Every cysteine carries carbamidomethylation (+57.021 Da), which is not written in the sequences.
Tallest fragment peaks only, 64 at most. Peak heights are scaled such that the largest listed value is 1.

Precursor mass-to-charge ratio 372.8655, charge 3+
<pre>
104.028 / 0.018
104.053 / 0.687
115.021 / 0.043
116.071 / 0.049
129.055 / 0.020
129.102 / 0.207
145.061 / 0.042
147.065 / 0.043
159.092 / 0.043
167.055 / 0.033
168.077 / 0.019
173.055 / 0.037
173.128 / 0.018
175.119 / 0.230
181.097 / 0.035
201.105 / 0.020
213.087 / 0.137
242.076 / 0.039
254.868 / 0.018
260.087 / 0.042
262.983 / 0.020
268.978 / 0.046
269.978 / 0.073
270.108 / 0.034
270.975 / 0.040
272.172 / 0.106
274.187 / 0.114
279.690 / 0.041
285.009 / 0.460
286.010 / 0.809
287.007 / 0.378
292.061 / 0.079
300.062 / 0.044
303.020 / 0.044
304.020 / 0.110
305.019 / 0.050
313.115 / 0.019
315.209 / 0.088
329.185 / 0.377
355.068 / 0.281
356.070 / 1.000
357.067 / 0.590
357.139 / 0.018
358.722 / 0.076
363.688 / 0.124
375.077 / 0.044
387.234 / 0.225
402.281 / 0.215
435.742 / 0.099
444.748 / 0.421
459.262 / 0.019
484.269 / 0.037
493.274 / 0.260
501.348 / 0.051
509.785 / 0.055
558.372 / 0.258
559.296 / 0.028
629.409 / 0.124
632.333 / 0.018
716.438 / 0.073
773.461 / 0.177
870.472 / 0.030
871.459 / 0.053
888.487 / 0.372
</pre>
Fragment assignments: 175.119 = y1 +R, 274.187 = y2 +V, 402.281 = y3 +K, 501.348 = y4 +V, 558.372 = y5 +G, 279.690 = y5++, 629.409 = y6 +A, 315.209 = y6++, 716.438 = y7 +S, 358.722 = y7++, 773.461 = y8 +G, 387.234 = y8++, 888.487 = y9 +N[Deamidated], 444.748 = y9++, 493.274 = y10++ +P, 329.185 = y10+++, 870.472 = y9-H2O, 871.459 = y9-NH3, 435.742 = y9-H2O++, 484.269 = y10-H2O++, 201.105 = a2, 242.076 = N[Deamidated]GS-H2O internal, 260.087 = N[Deamidated]GS internal, 270.108 = PN[Deamidated]G internal, 357.139 = PN[Deamidated]GS internal, 104.053 = imm. M
Sequences that fit: {"MPN[Deamidated]GSAGVKVR": "99%"}
PTMs: deamidation on N3
Calculated mass: 1115.5757 Da
Intensity explained: 44%
Taxon: Homo sapiens
Order not fixed by the main ion series: none

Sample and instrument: The biological material was derived from Homo sapiens. The sample: material: ejaculated spermatozoa. The digesting enzyme was trypsin. The data were collected using HCD fragmentation.